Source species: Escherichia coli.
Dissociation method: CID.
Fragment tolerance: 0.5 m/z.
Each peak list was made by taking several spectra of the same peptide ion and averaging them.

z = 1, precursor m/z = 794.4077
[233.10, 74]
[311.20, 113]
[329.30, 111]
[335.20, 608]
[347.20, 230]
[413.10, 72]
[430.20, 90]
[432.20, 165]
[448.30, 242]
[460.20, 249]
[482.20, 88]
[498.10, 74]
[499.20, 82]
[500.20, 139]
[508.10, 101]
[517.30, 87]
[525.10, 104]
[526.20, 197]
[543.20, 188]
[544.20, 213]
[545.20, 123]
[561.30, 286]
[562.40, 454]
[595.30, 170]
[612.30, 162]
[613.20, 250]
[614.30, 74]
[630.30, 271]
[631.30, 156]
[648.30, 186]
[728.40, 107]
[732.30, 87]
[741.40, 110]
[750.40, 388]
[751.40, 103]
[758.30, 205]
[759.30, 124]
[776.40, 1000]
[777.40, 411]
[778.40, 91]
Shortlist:
1. TMNITSK 0.99
Modifications: none | Chemical formula: C32H59N9O12S | Calculated mass: 793.4004 Da | Explained intensity: 50% | Bonds covered: 5 of 6 | Species: Escherichia coli | Order not fixed by the main ion series: T1-M2
Identified fragments: 233.10 = b2; 335.20 = y3; 347.20 = b3; 432.20 = a4; 448.30 = y4; 460.20 = b4; 543.20 = b5-H2O; 561.30 = b5; 562.40 = y5; 630.30 = b6-H2O; 648.30 = b6; 776.40 = parent-H2O